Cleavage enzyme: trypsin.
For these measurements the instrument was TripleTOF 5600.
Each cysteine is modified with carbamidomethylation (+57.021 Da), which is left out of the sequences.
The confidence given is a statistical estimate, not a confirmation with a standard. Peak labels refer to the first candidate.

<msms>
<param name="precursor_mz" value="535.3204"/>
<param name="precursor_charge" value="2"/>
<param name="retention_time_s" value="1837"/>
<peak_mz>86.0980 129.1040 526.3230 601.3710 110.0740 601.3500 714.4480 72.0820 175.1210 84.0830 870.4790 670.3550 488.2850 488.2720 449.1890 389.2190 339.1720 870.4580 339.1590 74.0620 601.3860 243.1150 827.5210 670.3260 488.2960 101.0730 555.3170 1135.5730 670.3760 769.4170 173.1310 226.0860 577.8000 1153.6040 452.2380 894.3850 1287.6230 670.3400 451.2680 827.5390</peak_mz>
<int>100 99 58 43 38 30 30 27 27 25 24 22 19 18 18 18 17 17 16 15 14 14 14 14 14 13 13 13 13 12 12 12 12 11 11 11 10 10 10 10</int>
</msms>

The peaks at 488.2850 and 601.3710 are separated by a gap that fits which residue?
That is a gap of 113.0860, so it matches leucine or isoleucine (L/I) (residue mass 113.0841).

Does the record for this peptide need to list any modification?
No, nothing to report.

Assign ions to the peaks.
y1 = 175.1210 | y3 = 389.2190 | y4 = 488.2850 | y5 = 601.3710 | y6 = 714.4480 | y7 = 827.5390 | b2 = 243.1150 | b2-17 = 226.0860 | b3-17 = 339.1720 | b4-18 = 451.2680 | a1 = 101.0730 | precursor-18^2+ = 526.3230 | Imm-V = 72.0820 | Imm-L/I = 86.0980

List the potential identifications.
QNLLLVVDR (confidence 99%)

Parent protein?
Large ribosomal subunit protein uL4 (rplD, A0ABM9GSW8), residues 150 to 158.

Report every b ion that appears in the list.
b2.

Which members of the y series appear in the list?
y1, y3, y4, y5, y6 and y7.

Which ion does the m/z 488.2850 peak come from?
At m/z 488.2850: y4, corresponding to the last 4 residues (VVDR), charge 1+.